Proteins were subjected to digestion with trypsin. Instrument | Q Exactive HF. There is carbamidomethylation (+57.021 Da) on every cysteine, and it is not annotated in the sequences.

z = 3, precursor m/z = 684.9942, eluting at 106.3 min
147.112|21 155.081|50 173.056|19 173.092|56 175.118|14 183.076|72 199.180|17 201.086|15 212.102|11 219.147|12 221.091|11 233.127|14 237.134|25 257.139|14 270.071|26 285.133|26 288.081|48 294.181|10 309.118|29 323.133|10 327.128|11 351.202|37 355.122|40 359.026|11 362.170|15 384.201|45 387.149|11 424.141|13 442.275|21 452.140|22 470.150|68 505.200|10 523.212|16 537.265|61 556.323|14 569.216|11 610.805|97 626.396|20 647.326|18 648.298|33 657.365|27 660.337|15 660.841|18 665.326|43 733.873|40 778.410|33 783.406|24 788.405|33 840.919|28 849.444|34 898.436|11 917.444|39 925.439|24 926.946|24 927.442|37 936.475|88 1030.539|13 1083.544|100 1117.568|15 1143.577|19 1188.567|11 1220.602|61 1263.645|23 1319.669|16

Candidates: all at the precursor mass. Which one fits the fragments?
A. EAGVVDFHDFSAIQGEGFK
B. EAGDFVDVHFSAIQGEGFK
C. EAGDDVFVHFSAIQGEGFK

The answer is C. Matched b and y ions per candidate: 12 for A, 17 for B and 19 for C.

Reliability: high, 99%
Identified fragments: {"y(1)": 147.112, "internal GD": 173.056, "a(2)": 173.092, "b(2)-H2O": 183.076, "b(2)": 201.086, "internal VH": 237.134, "internal HF-CO": 257.139, "internal HF": 285.133, "internal GDD": 288.081, "y(2)": 294.181, "y(3)": 351.202, "b(4)-H2O": 355.122, "internal DVF": 362.170, "internal FVH": 384.201, "internal GDDV": 387.149, "b(5)-H2O": 470.150, "y(5)": 537.265, "b(6)-H2O": 569.216, "y(11)^2": 610.805, "y(6)-NH3": 648.298, "y(12)^2": 660.337, "y(12)^2+i": 660.841, "y(6)": 665.326, "y(13)^2": 733.873, "y(7)": 778.410, "y(14)^2": 783.406, "y(15)^2": 840.919, "y(8)": 849.444, "y(16)^2": 898.436, "y(17)^2": 926.946, "y(17)^2+i": 927.442, "y(9)": 936.475, "y(10)": 1083.544, "y(11)": 1220.602, "y(12)": 1319.669}